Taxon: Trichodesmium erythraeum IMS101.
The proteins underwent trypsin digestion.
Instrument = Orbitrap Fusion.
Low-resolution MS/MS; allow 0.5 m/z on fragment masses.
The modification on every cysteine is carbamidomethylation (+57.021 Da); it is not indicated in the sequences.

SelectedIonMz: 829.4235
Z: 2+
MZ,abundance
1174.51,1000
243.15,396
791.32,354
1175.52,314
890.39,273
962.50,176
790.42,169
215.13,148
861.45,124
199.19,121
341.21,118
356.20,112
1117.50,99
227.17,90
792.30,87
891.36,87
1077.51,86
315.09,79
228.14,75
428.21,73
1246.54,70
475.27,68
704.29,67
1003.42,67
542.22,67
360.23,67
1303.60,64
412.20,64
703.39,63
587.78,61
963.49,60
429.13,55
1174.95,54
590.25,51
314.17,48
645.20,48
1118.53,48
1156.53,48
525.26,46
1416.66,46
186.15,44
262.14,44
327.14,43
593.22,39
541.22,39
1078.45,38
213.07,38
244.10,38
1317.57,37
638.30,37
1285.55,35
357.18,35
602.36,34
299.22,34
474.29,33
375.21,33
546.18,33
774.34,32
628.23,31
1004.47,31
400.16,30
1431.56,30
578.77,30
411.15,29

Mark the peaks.
y3 +NVK 360.23, y4 +D 475.27, y5 +D 590.25, y6 +N 704.29, y7 +S 791.32, y8 +V 890.39, y9 +I 1003.42, y10 +N 1117.50, y11 +E 1246.54, y12 +A 1317.57, y13 +N 1431.56, b2 +IL 227.17, b3 +N 341.21, b4 +A 412.20, b5 +E 541.22, y7-NH3 774.34, b6-NH3 638.30, a2 199.19, y7 M+1 792.30, y8 M+1 891.36, y9 M+1 1004.47, y10 M+1 1118.53

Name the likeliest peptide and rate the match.
ILNAENIVSNDDNVK
Confidence: 0.99

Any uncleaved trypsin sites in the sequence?
None.

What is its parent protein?
Uncharacterized protein (Tery_3895, Q10XU4), residues 131 to 145.

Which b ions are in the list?
b2, b3, b4 and b5.